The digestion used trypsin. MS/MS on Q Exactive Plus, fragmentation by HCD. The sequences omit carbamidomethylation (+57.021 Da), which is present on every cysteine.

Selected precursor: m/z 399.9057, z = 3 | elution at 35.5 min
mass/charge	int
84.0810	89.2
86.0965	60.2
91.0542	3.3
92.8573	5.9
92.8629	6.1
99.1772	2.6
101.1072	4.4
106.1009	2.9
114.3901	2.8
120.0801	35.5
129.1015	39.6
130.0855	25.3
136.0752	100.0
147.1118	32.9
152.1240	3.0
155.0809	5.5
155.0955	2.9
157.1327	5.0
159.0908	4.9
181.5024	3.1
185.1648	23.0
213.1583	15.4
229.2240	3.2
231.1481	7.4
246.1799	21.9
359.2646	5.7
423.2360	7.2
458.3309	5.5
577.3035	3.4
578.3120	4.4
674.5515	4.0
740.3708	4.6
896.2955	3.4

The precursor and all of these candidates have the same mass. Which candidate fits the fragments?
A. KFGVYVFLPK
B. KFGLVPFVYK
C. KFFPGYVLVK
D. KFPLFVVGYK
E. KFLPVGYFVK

C, peptide KFFPGYVLVK. Looking at matched b and y ions, we get 1 for A, 1 for B, 7 for C, 1 for D and 2 for E.

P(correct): 0.99
Peak annotations: [(136.0752, "Imm-Y"), (84.0810, "Imm-K-NH3"), (86.0965, "Imm-L/I"), (129.1015, "y1-H2O"), (120.0801, "Imm-F"), (147.1118, "y1"), (130.0855, "y1-NH3"), (185.1648, "internal-VL-CO"), (246.1799, "y2"), (213.1583, "internal-VL"), (423.2360, "b3"), (359.2646, "y3"), (458.3309, "y4"), (155.0809, "internal-PG"), (740.3708, "b6"), (101.1072, "a1"), (577.3035, "b5")]